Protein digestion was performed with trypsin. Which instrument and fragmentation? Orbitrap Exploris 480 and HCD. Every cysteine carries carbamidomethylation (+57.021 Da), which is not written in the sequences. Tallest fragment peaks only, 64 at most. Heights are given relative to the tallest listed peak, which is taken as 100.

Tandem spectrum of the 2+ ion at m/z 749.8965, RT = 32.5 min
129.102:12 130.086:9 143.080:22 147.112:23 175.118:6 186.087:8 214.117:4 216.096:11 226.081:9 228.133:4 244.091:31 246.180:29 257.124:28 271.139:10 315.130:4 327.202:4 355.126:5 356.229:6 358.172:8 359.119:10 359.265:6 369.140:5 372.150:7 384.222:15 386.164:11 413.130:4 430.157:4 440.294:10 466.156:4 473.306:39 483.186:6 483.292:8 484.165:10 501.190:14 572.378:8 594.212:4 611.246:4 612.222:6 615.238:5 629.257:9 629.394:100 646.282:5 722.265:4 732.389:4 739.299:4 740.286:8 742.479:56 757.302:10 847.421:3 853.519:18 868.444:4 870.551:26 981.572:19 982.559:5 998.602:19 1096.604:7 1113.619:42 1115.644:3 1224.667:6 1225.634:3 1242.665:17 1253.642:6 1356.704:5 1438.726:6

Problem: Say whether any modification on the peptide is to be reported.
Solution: No, none.

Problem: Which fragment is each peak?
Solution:
147.112 y1
246.180 y2
359.265 y3
473.306 y4
572.378 y5
629.394 y6
742.479 y7
870.551 y8
998.602 y9
1113.619 y10
1242.665 y11
1356.704 y12
143.080 b2
257.124 b3
386.164 b4
501.190 b5
629.257 b6
757.302 b7
129.102 y1-H2O
130.086 y1-NH3
853.519 y8-NH3
981.572 y9-NH3
1096.604 y10-NH3
1224.667 y11-H2O
1225.634 y11-NH3
369.140 b4-NH3
483.186 b5-H2O
484.165 b5-NH3
611.246 b6-H2O
612.222 b6-NH3
739.299 b7-H2O
740.286 b7-NH3
358.172 a4
186.087 int(AN)
214.117 int(VN)
216.096 int(NE-CO)
226.081 int(NE-H2O)
228.133 int(NI)
244.091 int(NE)
271.139 int(GVN)
315.130 int(ANE)
327.202 int(VNI)
359.119 int(NED)
372.150 int(DQQ)
384.222 int(IGVN)
430.157 int(ANED)

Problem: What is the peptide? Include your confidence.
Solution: AANEDQQIGVNIVK (confidence 99%)

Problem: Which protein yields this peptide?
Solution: Chaperonin homolog Hsp-60, mitochondrial (hsp-60, P50140), residues 447 to 460.

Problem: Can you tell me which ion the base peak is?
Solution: m/z 629.394 represents y6, namely the last 6 residues (GVNIVK), charge 1+.